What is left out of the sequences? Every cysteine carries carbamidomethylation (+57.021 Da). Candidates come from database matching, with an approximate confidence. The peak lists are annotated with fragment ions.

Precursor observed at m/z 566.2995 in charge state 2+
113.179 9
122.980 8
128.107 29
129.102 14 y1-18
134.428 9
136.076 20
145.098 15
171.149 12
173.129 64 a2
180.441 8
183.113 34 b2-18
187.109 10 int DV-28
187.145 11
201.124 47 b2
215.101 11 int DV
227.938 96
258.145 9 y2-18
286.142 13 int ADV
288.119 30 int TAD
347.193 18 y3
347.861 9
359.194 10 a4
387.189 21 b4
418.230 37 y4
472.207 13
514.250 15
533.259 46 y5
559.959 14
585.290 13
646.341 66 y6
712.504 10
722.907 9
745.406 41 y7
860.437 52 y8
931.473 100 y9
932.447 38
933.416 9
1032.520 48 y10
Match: VTADVIDAAEK, 99%
PTMs: none; Molecular formula: C48H82N12O19; Calculated monoisotopic mass: 1130.5819 Da; Mass error: +2.2 ppm; Intensity explained: 66%; Bond coverage: 8 of 10; Neutral mass: 1130.584 Da

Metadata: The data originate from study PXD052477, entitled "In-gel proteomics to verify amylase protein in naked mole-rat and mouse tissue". The study's record names Mus musculus and Heterocephalus glaber. Tissue homogenized in RIPA, SDS-PAGE, gel bands (22-65 kDa) excised, reduced, alkylated, trypsin digested, StageTip cleanup; nanoLC C18 on Orbitrap Exploris 480 with FAIMS (-40/-60 V), DDA top 12. Conditions of this sample: extract: in-gel tryptic digest. Proteins were proteolysed with trypsin. Instrument: Orbitrap Exploris 480 (fragmentation by HCD).